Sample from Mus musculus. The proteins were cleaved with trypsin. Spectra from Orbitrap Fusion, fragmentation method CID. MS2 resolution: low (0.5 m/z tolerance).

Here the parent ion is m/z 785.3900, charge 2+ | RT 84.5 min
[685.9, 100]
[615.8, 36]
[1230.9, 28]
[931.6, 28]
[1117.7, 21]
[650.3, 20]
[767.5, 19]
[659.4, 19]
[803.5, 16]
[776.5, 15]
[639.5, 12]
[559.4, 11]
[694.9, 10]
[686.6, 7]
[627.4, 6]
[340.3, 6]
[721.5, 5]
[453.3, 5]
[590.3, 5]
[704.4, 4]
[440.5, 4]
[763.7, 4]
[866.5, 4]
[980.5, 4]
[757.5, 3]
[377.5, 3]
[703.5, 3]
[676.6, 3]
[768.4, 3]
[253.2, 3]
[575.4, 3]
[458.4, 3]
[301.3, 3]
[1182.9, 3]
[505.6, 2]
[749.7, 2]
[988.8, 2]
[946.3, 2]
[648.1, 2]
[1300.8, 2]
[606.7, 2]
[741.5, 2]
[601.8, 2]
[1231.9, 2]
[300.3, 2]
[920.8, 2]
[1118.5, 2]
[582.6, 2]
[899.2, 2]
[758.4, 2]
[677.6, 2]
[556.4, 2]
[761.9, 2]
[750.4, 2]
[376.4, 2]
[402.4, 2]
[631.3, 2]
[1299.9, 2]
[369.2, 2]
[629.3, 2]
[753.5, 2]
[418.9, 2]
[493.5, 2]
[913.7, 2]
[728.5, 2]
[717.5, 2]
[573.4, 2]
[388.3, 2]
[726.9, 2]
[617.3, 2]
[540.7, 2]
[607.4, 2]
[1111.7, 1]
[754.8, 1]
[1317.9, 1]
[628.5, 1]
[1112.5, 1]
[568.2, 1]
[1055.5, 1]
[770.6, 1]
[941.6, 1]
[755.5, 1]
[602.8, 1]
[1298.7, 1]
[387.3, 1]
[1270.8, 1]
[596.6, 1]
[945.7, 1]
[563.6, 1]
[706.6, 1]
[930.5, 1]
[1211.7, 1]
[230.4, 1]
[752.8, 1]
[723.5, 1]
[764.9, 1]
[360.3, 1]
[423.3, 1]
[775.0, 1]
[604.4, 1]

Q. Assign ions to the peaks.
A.
253.2,y2+
301.3,b1+
340.3,y3+
453.3,y4+
590.3,b4+
639.5,y6+
676.6,a5+
704.4,b5+
767.5,y7+
768.4,y7+ 13C
776.5,precursor-H2O++
803.5,b6+
866.5,y8+
931.6,b7+
980.5,y9+
1117.7,b9+
1230.9,b10+
1231.9,b10+ 13C
1300.8,b11-NH3+

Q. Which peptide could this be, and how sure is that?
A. [TMT6plex]-ASAMNVQGELSAY (99%)

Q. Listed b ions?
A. b1, b4, b5, b6, b7, b9 and b10.

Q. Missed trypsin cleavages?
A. The peptide contains none.

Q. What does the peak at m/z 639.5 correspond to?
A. The peak at m/z 639.5 is the ion y6+, which here means the last 6 residues (GELSAY), charge 1+.